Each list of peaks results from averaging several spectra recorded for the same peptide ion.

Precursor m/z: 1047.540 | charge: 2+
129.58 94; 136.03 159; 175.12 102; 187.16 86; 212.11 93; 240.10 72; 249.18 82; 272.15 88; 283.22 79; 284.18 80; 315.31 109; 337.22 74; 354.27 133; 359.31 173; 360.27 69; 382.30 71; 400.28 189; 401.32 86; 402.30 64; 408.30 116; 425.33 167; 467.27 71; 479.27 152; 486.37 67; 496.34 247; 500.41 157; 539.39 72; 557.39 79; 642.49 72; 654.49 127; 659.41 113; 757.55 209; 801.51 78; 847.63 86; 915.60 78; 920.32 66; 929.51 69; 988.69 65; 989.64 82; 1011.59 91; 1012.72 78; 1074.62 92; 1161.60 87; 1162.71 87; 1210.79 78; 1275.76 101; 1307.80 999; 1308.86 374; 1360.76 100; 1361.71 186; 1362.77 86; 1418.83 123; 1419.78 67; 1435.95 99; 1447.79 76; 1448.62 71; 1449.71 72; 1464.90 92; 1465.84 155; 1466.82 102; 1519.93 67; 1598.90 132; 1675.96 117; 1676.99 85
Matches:
  NPAAAAYQPPALGDLQVQNR | secure
PTMs: none; Explained intensity: 54%; Backbone bonds with an ion: 12 of 19; Stretches of unproven order: N1-P2, A11-L12, G13-D14, L15-N19
Peak labels:
136.03	immonium Y
175.12	y1+
212.11	b2+
272.15	y2-NH3+
283.22	b3+
337.22	b4-NH3+
354.27	b4+
400.28	y3-NH3+
408.30	b5-NH3+
425.33	b5+
479.27	b6-NH3+
496.34	b6+
557.39	y10++
642.49	b7-NH3+
654.49	y12++
659.41	b7+
757.55	y6+
929.51	y8+
1210.79	y11+
1307.80	y12+
1308.86	y12+ 13C
1418.83	y13-NH3+
1419.78	y13-NH3+ 13C
1435.95	y13+
1598.90	y14+

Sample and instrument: Organism(s): Zea mays. Fragmentation was done with HCD. Expect fragment mass errors of up to 0.5 m/z.